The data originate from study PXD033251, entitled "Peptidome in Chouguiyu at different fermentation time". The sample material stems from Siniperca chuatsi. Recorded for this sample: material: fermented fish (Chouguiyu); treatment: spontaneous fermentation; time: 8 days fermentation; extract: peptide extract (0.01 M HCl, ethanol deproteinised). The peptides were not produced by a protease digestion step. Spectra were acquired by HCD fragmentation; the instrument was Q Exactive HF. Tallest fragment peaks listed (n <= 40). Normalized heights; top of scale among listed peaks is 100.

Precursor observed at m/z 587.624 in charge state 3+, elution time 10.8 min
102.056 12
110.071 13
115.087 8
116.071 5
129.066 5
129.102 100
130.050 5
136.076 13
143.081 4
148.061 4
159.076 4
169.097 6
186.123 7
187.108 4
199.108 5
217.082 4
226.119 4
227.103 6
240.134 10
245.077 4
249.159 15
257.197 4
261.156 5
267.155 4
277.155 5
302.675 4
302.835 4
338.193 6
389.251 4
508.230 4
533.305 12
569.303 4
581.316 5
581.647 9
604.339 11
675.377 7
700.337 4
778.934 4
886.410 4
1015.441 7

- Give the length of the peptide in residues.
  19 residues long.

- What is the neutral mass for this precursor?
  Subtract 1.00728 from the m/z and multiply the result by 3: 1759.850 Da.

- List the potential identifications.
  LYASHGAADEAAASGKKGG
Chance of being right: 99%

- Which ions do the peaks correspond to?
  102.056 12 immonium E
110.071 13 immonium H
115.087 8 unknown
116.071 5 unknown
129.066 5 unknown
129.102 100 unknown
130.050 5 unknown
136.076 13 immonium Y
143.081 4 unknown
148.061 4 unknown
159.076 4 unknown
169.097 6 unknown
186.123 7 unknown
187.108 4 unknown
199.108 5 unknown
217.082 4 unknown
226.119 4 unknown
227.103 6 unknown
240.134 10 unknown
245.077 4 unknown
249.159 15 a2
257.197 4 unknown
261.156 5 y3
267.155 4 y6 2+
277.155 5 b2
302.675 4 y7 2+
302.835 4 unknown
338.193 6 y8 2+
389.251 4 y4
508.230 4 b10 2+
533.305 12 y6
569.303 4 unknown
581.316 5 unknown
581.647 9 unknown
604.339 11 y7
675.377 7 y8
700.337 4 b7
778.934 4 unknown
886.410 4 b9
1015.441 7 b10

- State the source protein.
  Fast skeletal muscle myosin heavy chain isoform 2 (G0YU49), residues 622 to 640 (other genes whose proteins hold it: 4).

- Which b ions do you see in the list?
  b2, b7, b9 and b10.

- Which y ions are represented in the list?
  y3, y4, y6, y7 and y8.

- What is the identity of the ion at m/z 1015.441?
  m/z 1015.441 is due to b10, that is, the first 10 residues (LYASHGAADE), charge 1+.